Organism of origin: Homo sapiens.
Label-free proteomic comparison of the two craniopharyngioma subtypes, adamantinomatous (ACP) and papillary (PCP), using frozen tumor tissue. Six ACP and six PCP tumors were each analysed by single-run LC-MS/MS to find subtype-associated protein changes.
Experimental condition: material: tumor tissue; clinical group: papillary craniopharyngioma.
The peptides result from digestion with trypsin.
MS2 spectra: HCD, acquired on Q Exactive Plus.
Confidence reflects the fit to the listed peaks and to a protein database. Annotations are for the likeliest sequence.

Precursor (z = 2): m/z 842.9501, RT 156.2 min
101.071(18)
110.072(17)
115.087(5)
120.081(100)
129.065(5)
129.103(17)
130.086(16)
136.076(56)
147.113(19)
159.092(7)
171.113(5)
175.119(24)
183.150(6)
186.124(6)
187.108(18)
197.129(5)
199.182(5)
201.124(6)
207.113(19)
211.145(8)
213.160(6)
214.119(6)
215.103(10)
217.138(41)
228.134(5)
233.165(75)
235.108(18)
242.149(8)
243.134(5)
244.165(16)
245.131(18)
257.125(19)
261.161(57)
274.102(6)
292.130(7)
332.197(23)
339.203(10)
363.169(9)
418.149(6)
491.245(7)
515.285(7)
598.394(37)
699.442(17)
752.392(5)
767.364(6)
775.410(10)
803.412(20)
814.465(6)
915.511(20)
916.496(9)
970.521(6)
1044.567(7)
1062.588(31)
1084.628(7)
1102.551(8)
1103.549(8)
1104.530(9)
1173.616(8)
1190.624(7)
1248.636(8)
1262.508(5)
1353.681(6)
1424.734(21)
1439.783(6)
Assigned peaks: 147.11 y1, 598.39 y5, 699.44 y6, 814.47 y7, 915.51 y8, 1062.59 y9, 1190.62 y10, 1353.68 y11, 1424.73 y12, 261.16 b2, 332.20 b3, 129.10 y1-H2O, 130.09 y1-NH3, 1044.57 y9-H2O, 1173.62 y10-NH3, 233.17 a2, 183.15 internal PL-CO, 207.11 internal AY-CO, 211.15 internal PL, 235.11 internal AY, 242.15 internal LQ, 292.13 internal YQ, 339.20 internal PLQ, 363.17 internal AYQ, 101.07 imm Q, 120.08 imm F, 136.08 imm Y
Sequence: FIAYQFTDTPLQIK (0.99)
Monoisotopic mass: 1683.8872 Da
Precursor error: -0.9 ppm
Explained intensity: 63%
Backbone bonds with an ion: 9 of 13
Source protein: Transcription elongation factor SPT5 (SUPT5H, O00267)
Location: 200-213
Organism: Homo sapiens
Observed mass: 1683.886 Da
Residues the ladder does not order: F1-I2, P10-I13